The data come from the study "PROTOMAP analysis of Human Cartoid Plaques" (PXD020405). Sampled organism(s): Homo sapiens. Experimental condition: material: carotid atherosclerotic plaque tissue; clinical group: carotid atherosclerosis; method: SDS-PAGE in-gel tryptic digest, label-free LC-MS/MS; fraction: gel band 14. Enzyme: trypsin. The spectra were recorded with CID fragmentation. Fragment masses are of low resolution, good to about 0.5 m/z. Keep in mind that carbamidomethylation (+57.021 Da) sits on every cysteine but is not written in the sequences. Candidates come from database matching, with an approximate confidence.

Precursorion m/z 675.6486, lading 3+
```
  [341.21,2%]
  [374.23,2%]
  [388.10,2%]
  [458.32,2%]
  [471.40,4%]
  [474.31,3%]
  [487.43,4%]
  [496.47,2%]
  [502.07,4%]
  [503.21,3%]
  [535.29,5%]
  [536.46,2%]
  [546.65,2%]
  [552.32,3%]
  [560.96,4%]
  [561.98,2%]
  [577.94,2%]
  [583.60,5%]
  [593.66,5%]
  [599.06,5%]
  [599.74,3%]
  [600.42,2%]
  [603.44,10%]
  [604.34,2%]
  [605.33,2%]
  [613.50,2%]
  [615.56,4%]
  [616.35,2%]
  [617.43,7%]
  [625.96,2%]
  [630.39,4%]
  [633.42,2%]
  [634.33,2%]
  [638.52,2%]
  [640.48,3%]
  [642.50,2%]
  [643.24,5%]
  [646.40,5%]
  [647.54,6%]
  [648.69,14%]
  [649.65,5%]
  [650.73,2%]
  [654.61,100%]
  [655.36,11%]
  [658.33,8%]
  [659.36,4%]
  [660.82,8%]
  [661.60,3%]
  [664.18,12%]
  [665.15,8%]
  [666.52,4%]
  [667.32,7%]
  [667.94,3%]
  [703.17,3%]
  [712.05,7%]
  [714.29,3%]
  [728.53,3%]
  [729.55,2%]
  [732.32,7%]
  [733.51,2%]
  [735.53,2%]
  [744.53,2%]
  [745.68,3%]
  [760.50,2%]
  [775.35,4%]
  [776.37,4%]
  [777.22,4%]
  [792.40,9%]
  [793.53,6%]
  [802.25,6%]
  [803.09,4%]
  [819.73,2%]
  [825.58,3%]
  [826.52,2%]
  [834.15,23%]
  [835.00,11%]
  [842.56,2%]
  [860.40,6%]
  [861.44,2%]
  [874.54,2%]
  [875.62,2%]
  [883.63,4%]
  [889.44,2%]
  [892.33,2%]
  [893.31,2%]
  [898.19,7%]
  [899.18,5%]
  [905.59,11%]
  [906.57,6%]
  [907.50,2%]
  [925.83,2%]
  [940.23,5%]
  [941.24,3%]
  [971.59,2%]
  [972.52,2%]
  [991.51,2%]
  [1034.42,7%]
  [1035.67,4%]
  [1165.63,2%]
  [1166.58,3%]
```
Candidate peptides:
- (fo)-AMKDEEKMELQEM(ox)QLK [toss-up, 45%]
- (fo)-AMKDEEKMEIQEM(ox)QLK [toss-up, 45%]
Measured neutral mass: 2023.924 Da
Interpreted peaks, assuming the first: 474.31 = b4, 535.29 = y4, 536.46 = y4 iso1, 603.44 = b5, 604.34 = b5 iso1, 664.18 = y5, 732.32 = b6, 733.51 = b6 iso1, 792.40 = y6, 834.15 = y13++, 860.40 = b7, 861.44 = b7 iso1, 905.59 = y7, 906.57 = y7 iso1, 1165.63 = y9